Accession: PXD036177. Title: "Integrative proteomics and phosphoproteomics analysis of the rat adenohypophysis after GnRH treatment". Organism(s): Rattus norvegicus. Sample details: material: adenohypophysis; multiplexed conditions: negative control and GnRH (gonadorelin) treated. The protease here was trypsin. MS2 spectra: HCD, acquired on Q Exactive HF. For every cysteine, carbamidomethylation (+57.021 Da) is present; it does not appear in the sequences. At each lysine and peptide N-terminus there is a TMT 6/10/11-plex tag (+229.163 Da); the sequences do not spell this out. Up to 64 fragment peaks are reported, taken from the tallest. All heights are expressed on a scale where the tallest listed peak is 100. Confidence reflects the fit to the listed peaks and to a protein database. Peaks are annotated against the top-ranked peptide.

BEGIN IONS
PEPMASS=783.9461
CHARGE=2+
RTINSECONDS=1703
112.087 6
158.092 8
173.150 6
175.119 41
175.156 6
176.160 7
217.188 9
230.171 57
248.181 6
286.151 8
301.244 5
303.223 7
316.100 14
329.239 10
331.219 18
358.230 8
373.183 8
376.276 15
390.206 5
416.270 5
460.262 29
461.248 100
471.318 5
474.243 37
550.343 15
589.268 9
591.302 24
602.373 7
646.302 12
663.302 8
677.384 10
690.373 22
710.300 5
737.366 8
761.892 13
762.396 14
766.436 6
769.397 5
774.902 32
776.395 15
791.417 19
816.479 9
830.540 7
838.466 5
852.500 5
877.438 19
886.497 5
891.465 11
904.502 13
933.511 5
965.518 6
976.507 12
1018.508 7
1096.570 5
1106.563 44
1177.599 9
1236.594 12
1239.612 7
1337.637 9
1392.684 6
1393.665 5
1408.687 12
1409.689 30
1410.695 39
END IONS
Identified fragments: intact tag (230.17), b1 (358.23), y1 (376.28), b2 (471.32), y3 (602.37), y6 (933.51), b6 (965.52), y7 (1096.57)
Peptide: QLYTETPEK (0.55)
Precursor neutral mass: 1565.878 Da